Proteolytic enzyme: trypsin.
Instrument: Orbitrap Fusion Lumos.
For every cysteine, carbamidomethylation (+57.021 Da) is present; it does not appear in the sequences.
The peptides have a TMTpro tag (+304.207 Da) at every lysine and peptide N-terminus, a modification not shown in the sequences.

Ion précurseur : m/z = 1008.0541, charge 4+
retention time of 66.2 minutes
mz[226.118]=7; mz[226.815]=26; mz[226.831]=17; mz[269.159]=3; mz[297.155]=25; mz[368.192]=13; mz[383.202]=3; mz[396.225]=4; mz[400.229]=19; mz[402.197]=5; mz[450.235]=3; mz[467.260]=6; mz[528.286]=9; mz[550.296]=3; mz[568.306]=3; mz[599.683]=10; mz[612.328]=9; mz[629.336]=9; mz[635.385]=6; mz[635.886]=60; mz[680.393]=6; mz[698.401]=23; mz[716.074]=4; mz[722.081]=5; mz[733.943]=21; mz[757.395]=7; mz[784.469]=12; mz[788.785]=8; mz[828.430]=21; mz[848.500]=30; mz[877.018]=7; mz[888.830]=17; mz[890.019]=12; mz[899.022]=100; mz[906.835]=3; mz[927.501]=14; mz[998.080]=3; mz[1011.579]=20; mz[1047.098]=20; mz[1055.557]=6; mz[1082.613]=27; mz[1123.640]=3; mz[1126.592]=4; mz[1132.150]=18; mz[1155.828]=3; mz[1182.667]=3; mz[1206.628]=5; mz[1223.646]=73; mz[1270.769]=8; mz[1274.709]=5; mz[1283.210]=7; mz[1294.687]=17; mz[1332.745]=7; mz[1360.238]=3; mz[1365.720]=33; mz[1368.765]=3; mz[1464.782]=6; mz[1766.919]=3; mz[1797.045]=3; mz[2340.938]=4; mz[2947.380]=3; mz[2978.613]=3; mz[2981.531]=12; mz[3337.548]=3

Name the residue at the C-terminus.
Residue: arginine (R).

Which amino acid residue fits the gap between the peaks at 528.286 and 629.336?
Here the gap is 101.050, a match for threonine (T) with its residue mass of 101.048.

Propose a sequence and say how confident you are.
1) FEVGTKPVTQTPQAAVTSNVAAPAQVAQTQPQR, secure, 99%

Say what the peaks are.
400.229,y3
528.286,y4
629.336,y5
757.395,y6
828.430,y7
927.501,y8
1055.557,y9
1126.592,y10
1223.646,y11
612.328,y11 2+
1294.687,y12
1365.720,y13
1464.782,y14
1766.919,y17
680.393,b3
1270.769,b6
635.886,b6 2+
733.943,b8 2+
784.469,b9 2+
848.500,b10 2+
1797.045,b11
899.022,b11 2+
1011.579,b13 2+
1047.098,b14 2+
1082.613,b15 2+
1132.150,b16 2+
1182.667,b17 2+
1283.210,b19 2+
1332.745,b20 2+
383.202,y3-NH3
1206.628,y11-NH3
890.019,b11-H2O 2+
1123.640,b16-NH3 2+
226.118,int. PQ
297.155,int. PQA
368.192,int. PQAA
396.225,int. PAQV
402.197,int. VTSN
467.260,int. PQAAV
568.306,int. PQAAVT